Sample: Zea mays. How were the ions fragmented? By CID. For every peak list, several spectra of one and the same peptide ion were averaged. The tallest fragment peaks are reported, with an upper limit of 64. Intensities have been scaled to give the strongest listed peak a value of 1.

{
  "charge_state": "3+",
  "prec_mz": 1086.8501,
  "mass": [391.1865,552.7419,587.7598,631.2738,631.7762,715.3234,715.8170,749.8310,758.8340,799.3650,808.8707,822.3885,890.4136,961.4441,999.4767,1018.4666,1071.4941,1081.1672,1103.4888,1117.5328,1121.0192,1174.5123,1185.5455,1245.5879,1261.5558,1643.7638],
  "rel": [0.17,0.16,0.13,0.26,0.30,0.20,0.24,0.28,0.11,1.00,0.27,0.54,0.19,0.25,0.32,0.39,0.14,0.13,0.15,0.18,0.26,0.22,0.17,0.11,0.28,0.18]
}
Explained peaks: 391.1865 = y3 +SER; 890.4136 = y8; 1018.4666 = y10 +GA; 1117.5328 = y11 +V; 1245.5879 = y12 +Q; 1643.7638 = y16; 822.3885 = y16²⁺; 999.4767 = y20²⁺; 1103.4888 = b11; 1174.5123 = b12 +A; 587.7598 = b12²⁺; 1261.5558 = b13 +S; 631.2738 = b13²⁺; 715.3234 = b15²⁺ +PA; 758.8340 = b16²⁺ +S; 1071.4941 = b22²⁺; 1121.0192 = b23²⁺ +V; 749.8310 = b16-H2O²⁺; 799.3650 = b17-H2O²⁺; 1081.1672 = parent-NH3³⁺; 631.7762 = b13²⁺+i; 715.8170 = b15²⁺+i
Rank 1: RGEEETSATAAASPASVPAETQVGAGEELASER
Probability: 0.90
Modifications: none | Monoisotopic mass: 3257.5284 Da | Share of listed intensity explained: 87%